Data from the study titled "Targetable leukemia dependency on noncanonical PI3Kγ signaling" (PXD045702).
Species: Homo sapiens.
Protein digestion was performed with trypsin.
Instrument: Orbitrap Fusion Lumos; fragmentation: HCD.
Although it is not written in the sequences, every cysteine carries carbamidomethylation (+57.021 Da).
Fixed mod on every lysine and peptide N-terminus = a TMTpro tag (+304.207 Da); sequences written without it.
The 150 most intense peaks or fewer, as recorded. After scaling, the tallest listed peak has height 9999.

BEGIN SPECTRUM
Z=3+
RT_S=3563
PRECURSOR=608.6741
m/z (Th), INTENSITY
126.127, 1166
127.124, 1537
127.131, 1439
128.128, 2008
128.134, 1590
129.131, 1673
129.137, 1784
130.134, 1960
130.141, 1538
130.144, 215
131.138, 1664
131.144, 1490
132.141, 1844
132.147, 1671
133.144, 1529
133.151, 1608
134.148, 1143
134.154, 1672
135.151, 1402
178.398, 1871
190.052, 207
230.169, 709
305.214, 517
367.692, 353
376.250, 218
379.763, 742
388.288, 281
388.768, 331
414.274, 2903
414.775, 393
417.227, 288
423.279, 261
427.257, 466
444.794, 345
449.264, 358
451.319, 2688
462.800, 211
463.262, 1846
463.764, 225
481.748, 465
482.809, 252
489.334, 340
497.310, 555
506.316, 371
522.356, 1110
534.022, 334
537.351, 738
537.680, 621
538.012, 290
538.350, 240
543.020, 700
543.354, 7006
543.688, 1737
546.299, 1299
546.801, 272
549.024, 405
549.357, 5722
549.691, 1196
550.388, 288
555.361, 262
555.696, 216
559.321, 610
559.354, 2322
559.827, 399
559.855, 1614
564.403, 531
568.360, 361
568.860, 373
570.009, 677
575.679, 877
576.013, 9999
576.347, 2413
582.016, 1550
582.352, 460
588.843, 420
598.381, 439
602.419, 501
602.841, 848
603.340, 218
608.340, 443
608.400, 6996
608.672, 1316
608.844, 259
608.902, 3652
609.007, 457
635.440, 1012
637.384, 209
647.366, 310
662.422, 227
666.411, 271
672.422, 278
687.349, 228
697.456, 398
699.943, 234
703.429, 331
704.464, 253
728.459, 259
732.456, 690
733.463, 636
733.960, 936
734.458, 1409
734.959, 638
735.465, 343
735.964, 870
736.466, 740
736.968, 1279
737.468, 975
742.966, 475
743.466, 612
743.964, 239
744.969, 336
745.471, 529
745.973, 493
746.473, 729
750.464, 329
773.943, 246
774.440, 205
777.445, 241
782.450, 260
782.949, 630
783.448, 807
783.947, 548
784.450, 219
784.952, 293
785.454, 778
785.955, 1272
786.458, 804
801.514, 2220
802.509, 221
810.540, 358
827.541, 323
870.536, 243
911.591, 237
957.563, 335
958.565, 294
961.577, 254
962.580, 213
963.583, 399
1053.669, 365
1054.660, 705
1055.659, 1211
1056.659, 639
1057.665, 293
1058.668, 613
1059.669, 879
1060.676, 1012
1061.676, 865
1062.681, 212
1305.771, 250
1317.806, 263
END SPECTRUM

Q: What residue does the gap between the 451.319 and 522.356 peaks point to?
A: Subtraction gives 71.037, which matches the residue mass of alanine (A) (71.037).

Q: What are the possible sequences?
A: ALIRS(+79.97)PS(+79.97)LAK (0.99)

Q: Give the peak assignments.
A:
576.013	p-H3PO4+++
414.274	b5-H3PO4++
451.319	y1
576.347	p-H3PO4+++ isotope
801.514	y5-H3PO4
128.128	reporter ion
130.134	reporter ion
463.262	b5++
132.141	reporter ion
129.137	reporter ion
129.131	reporter ion
134.154	reporter ion
132.147	reporter ion
131.138	reporter ion
133.151	reporter ion
128.134	reporter ion
130.141	reporter ion
127.124	reporter ion
133.144	reporter ion
131.144	reporter ion
127.131	reporter ion
135.151	reporter ion
608.672	p+++
546.299	b7-H3PO4++
126.127	reporter ion
134.148	reporter ion
522.356	y2
635.440	y3
602.841	b8-H3PO4++
379.763	b4++
305.214	intact tag
602.419	b3
609.007	p+++ isotope
414.775	b5-H3PO4++ isotope
489.334	b2
827.541	b5-H3PO4
546.801	b7-H3PO4++ isotope
704.464	y4-H3PO4
687.349	b9++
463.764	b5++ isotope
603.340	b8-H3PO4++ isotope
376.250	b1
130.144	reporter ion
462.800	b6-H3PO4++

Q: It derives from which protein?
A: Low density lipoprotein receptor adapter protein 1 (LDLRAP1, Q5SW96), residues 10 to 19.